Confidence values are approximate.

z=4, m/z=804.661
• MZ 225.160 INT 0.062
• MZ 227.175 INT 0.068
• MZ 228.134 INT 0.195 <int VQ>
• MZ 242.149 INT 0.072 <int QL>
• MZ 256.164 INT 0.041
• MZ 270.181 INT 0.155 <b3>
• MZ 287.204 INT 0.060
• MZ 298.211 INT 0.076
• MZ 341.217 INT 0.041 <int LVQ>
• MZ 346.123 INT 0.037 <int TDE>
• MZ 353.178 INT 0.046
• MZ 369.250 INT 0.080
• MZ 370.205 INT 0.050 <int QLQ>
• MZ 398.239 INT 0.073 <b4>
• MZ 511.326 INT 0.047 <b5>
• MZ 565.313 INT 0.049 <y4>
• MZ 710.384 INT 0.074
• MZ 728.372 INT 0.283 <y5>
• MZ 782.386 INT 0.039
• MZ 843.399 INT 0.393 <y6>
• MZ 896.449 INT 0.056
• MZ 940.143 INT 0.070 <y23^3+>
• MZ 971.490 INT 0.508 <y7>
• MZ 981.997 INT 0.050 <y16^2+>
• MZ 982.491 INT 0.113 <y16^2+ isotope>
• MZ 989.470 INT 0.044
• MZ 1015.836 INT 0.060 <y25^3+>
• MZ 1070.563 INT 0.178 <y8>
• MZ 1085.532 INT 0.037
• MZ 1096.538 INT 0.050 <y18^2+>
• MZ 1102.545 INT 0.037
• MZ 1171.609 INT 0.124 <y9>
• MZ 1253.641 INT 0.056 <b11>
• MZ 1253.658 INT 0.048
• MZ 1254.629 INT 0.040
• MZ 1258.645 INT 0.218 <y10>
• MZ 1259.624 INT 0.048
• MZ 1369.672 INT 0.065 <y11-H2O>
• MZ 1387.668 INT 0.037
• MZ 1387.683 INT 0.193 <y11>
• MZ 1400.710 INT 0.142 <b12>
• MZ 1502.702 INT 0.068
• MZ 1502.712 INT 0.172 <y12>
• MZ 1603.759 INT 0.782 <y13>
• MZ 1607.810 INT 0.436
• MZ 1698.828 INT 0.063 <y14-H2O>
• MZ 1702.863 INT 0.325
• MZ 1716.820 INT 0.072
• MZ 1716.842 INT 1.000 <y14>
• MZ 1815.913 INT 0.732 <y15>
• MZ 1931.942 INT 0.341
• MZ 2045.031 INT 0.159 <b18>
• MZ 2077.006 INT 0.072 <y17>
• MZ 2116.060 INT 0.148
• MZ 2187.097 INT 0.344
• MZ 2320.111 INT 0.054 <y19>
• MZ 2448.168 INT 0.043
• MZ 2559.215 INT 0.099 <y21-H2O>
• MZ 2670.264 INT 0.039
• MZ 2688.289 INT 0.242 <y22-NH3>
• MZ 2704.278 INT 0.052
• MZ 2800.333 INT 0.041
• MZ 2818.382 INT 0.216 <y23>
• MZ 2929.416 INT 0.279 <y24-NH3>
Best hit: GLVQLQQEKDNFVITDESTVKDYYNIR (confidence 99%)
Mods: none
Calculated monoisotopic mass: 3214.6146 Da
Intensity explained: 72%
Bond coverage: 20 of 26
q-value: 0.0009
Neutral mass: 3214.615 Da
Residues the ladder does not order: G1-L2, Q6-E8, Y24-R27

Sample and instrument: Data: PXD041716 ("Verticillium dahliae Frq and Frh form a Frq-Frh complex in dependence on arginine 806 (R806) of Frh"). The analysed material came from Verticillium dahliae JR2. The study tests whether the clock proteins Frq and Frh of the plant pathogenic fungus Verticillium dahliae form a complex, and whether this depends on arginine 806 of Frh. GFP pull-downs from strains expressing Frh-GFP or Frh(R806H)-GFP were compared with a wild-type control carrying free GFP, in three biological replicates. Conditions of this sample: strain: JR2; material: mycelium; medium: simulated xylem medium; time: 2 days; extract: GFP pull-down eluate. Proteins were proteolysed with trypsin. Spectra were acquired on Q Exactive HF. Multiply charged fragments may be listed at their singly charged m/z, since the data were charge-deconvoluted.